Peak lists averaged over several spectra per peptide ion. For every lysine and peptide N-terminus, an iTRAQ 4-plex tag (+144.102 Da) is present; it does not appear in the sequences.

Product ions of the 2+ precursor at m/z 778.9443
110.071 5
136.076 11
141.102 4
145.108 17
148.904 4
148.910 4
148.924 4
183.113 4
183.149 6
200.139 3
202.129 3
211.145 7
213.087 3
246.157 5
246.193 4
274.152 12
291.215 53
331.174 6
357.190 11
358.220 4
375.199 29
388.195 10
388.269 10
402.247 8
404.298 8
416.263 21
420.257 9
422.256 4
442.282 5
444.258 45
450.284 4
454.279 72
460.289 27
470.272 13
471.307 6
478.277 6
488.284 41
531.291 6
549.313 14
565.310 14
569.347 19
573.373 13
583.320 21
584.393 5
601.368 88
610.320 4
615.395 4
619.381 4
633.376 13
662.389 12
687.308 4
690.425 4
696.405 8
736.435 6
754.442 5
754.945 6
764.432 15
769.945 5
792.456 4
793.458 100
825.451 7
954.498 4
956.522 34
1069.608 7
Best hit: ETILYPLEYK
Probability correct: 99%
Mods: only the fixed ones
Theoretical neutral mass: 1555.8741 Da
Explained intensity: 67%
Cleavages seen: 9 of 9
Protein match: Putative cell division cycle ATPase (PF07_0047, P46468)
Protein positions: 948-957
Order not fixed by the main ion series: none
Labelled peaks: y5 at 793.458; b4 at 601.368; y2 at 454.279; y1 at 291.215; b3 at 488.284; y6 at 956.522; b2 at 375.199; a3 at 460.289; y3 at 583.320; cleaved tag at 145.108; b5 at 764.432; y3-H2O at 565.310; b3-H2O at 470.272; a4 at 573.373; b1 at 274.152; b2-H2O at 357.190; Y immonium at 136.076; y4 at 696.405; y7 at 1069.608; int(PL) at 211.145; a5 at 736.435; int(PL-CO) at 183.149; parent-H2O++ at 769.945; a1 at 246.157

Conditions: Origin (species): Plasmodium falciparum. Fragmentation = HCD.